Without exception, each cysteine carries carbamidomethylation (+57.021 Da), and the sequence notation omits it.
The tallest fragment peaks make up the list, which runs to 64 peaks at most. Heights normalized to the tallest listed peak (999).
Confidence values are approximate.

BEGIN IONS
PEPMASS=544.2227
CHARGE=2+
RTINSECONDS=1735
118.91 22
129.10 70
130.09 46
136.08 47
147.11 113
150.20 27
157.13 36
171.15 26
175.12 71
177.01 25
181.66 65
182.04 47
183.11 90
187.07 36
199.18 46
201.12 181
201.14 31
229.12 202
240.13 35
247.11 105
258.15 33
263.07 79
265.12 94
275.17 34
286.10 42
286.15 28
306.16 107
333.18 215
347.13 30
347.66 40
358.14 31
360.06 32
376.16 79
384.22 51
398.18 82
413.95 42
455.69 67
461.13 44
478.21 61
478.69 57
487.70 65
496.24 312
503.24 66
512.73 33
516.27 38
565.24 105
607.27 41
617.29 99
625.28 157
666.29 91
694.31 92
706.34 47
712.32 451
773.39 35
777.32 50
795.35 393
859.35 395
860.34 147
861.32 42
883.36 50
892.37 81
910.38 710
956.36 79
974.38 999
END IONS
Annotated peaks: 175.12 [y1], 306.16 [y2], 565.24 [y5], 666.29 [y6], 777.32 [y7-H2O], 265.12 [a2], 136.08 [imm. Y]
Top candidate: EYETSGDMR - fairly confident, 90%
Share of listed intensity explained: 8%
Bonds covered: 4 of 8
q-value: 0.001
Protein match: Conserved protein (Rv1977, O53978)
Organism: Mycobacterium tuberculosis
Probably mixed in: IDM[Oxidation]SEYGEK (2+), giving 147.11 [y1], 229.12 [b2], 333.18 [y3], 376.16 [b3], 496.24 [y4], 625.28 [y5], 712.32 [y6], 859.35 [y7], 974.38 [y8]

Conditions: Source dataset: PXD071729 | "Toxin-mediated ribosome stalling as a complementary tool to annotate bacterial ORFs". The sample under study is from Mycobacterium tuberculosis H37Rv. The protease used was trypsin. Measurements were performed with Orbitrap Eclipse as the instrument.